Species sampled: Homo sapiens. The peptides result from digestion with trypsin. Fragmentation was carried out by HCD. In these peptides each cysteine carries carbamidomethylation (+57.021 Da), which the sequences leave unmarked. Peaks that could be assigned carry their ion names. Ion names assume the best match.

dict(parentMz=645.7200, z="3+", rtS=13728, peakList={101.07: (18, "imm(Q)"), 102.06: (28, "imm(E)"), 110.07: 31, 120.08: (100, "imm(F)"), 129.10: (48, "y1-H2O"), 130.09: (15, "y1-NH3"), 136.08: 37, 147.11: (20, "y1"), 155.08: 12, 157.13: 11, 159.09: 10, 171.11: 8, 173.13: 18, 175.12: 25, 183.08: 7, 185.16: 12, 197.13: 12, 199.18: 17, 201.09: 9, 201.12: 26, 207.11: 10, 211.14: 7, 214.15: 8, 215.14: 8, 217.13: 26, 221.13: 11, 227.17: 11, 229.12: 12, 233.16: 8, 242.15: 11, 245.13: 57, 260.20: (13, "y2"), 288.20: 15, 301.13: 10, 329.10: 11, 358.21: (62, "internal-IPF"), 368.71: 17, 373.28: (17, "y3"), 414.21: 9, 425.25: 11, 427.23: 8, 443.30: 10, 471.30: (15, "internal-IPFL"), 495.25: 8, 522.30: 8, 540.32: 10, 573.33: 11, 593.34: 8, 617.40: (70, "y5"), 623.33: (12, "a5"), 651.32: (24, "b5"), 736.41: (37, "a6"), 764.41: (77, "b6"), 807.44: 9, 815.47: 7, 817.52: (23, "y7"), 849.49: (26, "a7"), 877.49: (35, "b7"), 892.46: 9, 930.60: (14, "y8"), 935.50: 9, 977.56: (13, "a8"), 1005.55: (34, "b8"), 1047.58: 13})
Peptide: FFREALLQISIPFLLK, 0.99
Mods: none; Error: -0.6 ppm; Organism: Homo sapiens